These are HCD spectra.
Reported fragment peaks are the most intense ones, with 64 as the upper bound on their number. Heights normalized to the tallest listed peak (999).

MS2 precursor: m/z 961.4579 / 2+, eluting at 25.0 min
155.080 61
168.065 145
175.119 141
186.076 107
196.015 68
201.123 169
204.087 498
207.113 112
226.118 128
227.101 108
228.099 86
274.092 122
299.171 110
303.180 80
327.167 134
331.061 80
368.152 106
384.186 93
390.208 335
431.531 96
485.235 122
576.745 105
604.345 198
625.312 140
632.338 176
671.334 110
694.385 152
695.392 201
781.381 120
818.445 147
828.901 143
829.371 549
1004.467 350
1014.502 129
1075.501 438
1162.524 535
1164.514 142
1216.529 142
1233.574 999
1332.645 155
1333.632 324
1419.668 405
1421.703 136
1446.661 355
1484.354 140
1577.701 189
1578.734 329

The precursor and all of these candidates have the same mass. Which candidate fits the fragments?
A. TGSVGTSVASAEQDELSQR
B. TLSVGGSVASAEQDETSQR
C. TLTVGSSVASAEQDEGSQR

Choice A, TGSVGTSVASAEQDELSQR. The b and y ion matches total 10 for A, 3 for B and 3 for C.

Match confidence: very high, 99%
Annotated peaks: 175.119 y1, 201.123 int. LS, 228.099 b3-H2O, 303.180 y2, 327.167 b4-H2O, 384.186 b5-H2O, 390.208 y3, 485.235 b6-H2O, 632.338 y5, 671.334 b8-H2O, 1004.467 y8, 1075.501 y9, 1162.524 y10, 1216.529 y11-NH3, 1233.574 y11, 1332.645 y12, 1419.668 y13